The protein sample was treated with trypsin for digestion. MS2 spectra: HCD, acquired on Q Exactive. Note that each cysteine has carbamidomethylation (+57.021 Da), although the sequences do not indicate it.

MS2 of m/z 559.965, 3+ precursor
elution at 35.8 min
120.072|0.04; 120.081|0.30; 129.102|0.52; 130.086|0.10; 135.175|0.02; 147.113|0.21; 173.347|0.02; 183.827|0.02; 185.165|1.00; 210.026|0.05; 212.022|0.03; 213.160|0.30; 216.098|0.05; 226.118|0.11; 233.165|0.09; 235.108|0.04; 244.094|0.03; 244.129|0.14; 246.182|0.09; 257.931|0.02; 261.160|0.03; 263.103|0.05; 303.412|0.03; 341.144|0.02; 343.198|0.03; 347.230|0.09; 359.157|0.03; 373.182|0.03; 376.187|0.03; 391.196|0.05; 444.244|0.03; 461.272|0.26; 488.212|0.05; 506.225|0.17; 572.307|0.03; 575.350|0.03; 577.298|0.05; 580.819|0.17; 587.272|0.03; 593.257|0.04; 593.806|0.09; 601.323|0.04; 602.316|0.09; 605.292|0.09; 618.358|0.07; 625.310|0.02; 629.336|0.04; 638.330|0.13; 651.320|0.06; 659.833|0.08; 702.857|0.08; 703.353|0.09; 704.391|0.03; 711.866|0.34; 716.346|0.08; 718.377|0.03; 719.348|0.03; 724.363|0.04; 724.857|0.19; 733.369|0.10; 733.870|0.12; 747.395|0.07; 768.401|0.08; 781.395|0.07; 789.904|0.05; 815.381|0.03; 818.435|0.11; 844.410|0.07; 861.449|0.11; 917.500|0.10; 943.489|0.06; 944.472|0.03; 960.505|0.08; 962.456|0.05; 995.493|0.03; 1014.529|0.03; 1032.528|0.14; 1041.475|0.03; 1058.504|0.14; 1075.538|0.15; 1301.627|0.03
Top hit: VLFDKDVNER(+0.98)NTVK (80%); alternatively VLFDKDVNERN(+0.98)TVK (5%)
Positional isomers that this scan does not fully resolve.
From protein: Signal transducer and activator of transcription 1-alpha/beta (STAT1, P42224)
Residues: 362-375
Protein's organism: Homo sapiens
Peak annotations under the best match:
imm. F	120.081
y1-H2O+	129.102
y1-NH3+	130.086
y1+	147.113
a2+	185.165
b2+	213.160
NT internal	216.098
LF-CO internal	233.165
FD-CO internal	235.108
NE internal	244.094
DK internal	244.129
y2+	246.182
LF internal	261.160
FD internal	263.103
KDV internal	343.198
y3+	347.230
DKD internal	359.157
R(+0.98)NT internal	373.182
LFD internal	376.187
FDK internal	391.196
y4-NH3+	444.244
y4+	461.272
FDKD internal	506.225
y10-NH3++	593.806
y10++	602.316
y5+	618.358
y11-NH3++	651.320
y11++	659.833
b6+	718.377
y12-H2O++	724.363
y12-NH3++	724.857
y12++	733.369
y12++ M+1	733.870
y6+	747.395
y13-NH3++	781.395
y13++	789.904
y7-NH3+	844.410
y7+	861.449
y8-NH3+	943.489
y8+	960.505
y9-NH3+	1058.504
y9+	1075.538
y11-NH3+	1301.627